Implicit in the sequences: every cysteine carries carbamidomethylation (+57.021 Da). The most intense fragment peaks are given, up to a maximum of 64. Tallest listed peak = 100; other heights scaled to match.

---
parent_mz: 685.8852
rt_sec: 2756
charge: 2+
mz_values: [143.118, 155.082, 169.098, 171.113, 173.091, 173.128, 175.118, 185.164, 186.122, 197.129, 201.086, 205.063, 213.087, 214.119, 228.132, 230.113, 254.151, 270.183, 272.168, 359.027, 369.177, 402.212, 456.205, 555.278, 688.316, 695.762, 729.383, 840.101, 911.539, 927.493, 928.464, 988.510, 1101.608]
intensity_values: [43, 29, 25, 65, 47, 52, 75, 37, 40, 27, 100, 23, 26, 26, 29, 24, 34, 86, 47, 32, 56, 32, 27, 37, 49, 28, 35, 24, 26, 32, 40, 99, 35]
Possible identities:
#1 AVVITGTPEQLSR	0.90
Modified residues: none | Theoretical neutral mass: 1369.7565 Da | Precursor mass error: -0.5 ppm | Intensity explained: 34% | Cleavages seen: 5 of 12 | Observed mass: 1369.756 Da
Ions assigned: 143.118 = a2, 171.113 = b2, 175.118 = y1, 270.183 = b3, 555.278 = int. PEQLS, 729.383 = y6, 988.510 = y9, 1101.608 = y10

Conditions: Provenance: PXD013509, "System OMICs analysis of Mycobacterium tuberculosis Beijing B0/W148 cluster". Organism(s): Mycobacterium tuberculosis. Experimental condition: material: cells; medium: Middlebrook 7H9 with OADC; extract: whole-cell lysate, in-gel trypsin digest. The digest was prepared with trypsin. Note that the instrument was Q Exactive.